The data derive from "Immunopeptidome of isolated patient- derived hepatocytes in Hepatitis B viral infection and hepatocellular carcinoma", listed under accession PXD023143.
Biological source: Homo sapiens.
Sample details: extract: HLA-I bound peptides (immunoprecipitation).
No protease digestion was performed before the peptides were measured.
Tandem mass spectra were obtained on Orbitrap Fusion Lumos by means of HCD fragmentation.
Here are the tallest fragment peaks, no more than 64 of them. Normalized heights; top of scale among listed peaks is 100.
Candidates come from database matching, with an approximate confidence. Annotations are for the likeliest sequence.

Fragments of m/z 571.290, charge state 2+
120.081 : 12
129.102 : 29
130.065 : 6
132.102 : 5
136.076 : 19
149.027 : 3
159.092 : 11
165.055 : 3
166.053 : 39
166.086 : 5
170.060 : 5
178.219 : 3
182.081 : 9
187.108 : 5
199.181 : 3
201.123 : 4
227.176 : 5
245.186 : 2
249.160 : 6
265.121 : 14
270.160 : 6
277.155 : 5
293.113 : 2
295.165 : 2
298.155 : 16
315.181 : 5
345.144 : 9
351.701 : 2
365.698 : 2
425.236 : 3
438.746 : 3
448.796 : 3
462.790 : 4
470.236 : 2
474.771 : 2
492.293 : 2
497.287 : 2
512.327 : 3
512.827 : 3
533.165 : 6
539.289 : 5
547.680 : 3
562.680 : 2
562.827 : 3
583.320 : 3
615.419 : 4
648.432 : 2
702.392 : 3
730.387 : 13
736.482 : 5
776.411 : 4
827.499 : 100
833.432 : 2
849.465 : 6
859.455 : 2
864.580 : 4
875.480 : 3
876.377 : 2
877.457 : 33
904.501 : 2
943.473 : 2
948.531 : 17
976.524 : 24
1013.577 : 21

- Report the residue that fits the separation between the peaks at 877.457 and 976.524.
  The interval measures 99.067 and matches valine (V), residue mass 99.068.

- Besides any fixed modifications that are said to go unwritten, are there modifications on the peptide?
  Yes. Mods: oxidation on M9.

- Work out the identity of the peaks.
  y1 +M[Oxidation] = 166.053, y2 +V = 265.121, y7 = 943.473, b4 = 470.236, b5 +L = 583.320, b6 +F = 730.387, b6++ = 365.698, b7 +F = 877.457, b8 +V = 976.524, y2-CH4SO = 201.123, a6 = 702.392, a7 = 849.465, a8 = 948.531, precursor-CH4SO++ = 539.289, int(PDRLFF) = 776.411, imm. F = 120.081

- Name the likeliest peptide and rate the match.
  TPDRLFFVM[Oxidation]
Confidence: 99%

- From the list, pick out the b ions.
  b4, b5, b6, b7 and b8.

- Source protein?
  Protein kinase C eta type (PRKCH, P24723), residues 425 to 433.